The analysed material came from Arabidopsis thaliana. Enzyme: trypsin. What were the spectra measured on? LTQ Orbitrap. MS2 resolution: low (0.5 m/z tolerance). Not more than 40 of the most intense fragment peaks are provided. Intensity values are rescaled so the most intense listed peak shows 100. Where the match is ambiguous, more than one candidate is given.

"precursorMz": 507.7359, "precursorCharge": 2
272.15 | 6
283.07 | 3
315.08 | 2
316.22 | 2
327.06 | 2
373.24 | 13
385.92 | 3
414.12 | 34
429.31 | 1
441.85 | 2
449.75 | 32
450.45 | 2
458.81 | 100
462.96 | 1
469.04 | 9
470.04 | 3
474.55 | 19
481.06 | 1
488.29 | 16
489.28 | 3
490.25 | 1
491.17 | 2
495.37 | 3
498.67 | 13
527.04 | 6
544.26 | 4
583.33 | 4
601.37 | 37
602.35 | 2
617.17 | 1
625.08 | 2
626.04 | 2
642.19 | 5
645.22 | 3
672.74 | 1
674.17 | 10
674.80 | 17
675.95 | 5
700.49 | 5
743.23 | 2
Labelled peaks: 272.15 = y2, 373.24 = y3, 488.29 = y4, 601.37 = y5, 700.49 = y6, 414.12 = b3, 527.04 = b4, 642.19 = b5, 743.23 = b6, 583.33 = y5-H2O, 316.22 = b3-H3PO4, 429.31 = b4-H3PO4, 544.26 = b5-H3PO4, 645.22 = b6-H3PO4, 458.81 = p-H3PO4²⁺, 498.67 = p-H2O²⁺, 489.28 = y4 iso1, 602.35 = y5 iso1
Possible peptides:
1. S(ph)FVLDTPR	0.99
Formula: C42H68N11O16P; Monoisotopic mass: 1013.4583 Da; Error: -1.0 ppm; Intensity explained: 68%; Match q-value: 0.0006